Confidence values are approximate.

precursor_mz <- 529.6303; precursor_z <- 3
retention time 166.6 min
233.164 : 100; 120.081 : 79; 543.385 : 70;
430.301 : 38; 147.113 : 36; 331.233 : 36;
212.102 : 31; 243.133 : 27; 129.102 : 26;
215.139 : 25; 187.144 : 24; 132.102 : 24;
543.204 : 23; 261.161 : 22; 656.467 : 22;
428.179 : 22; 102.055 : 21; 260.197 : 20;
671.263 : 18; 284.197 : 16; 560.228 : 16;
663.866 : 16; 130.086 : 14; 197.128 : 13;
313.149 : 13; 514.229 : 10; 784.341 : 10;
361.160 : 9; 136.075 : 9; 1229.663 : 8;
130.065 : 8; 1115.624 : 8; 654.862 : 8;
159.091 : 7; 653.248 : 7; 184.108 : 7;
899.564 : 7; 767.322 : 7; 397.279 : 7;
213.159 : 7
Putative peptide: FIPNTDDQIIVALK
Reliability: 99%
Runners-up: none close
Formula: C73H119N17O22
Error: -1.6 ppm
Intensity explained: 75%
Bond coverage: 10 of 13
From protein: Soluble calcium-activated nucleotidase 1 (CANT1, Q8WVQ1)
Location: 349-362
Species: Homo sapiens
Measured neutral mass: 1585.869 Da
Ion assignments:
233.164 : 100 <a2>; 120.081 : 79 <immonium F>; 543.385 : 70 <y5>;
430.301 : 38 <y4>; 147.113 : 36 <y1>; 331.233 : 36 <y3>;
212.102 : 31 <internal-PN>; 243.133 : 27 <?>; 129.102 : 26 <y1-H2O>;
215.139 : 25 <?>; 187.144 : 24 <?>; 132.102 : 24 <?>;
543.204 : 23 <internal-PNTDD>; 261.161 : 22 <b2>; 656.467 : 22 <y6>;
428.179 : 22 <internal-PNTD>; 102.055 : 21 <?>; 260.197 : 20 <y2>;
671.263 : 18 <internal-PNTDDQ>; 284.197 : 16 <internal-IVA>; 560.228 : 16 <?>;
663.866 : 16 <y12++>; 130.086 : 14 <y1-NH3>; 197.128 : 13 <?>;
313.149 : 13 <internal-PNT>; 514.229 : 10 <?>; 784.341 : 10 <?>;
361.160 : 9 <?>; 136.075 : 9 <?>; 1229.663 : 8 <y11>;
130.065 : 8 <?>; 1115.624 : 8 <y10>; 654.862 : 8 <y12-H2O++>;
159.091 : 7 <?>; 653.248 : 7 <?>; 184.108 : 7 <internal-PN-CO>;
899.564 : 7 <y8>; 767.322 : 7 <?>; 397.279 : 7 <internal-IIVA>;
213.159 : 7 <internal-IV>

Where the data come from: Species sampled: Homo sapiens. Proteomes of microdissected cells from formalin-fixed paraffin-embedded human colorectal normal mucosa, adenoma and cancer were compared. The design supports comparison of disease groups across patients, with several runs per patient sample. The sample: material: colorectal tissue, microdissected cells (FFPE); clinical group: normal mucosa. The enzyme used for digestion was trypsin. Fragmentation used: HCD.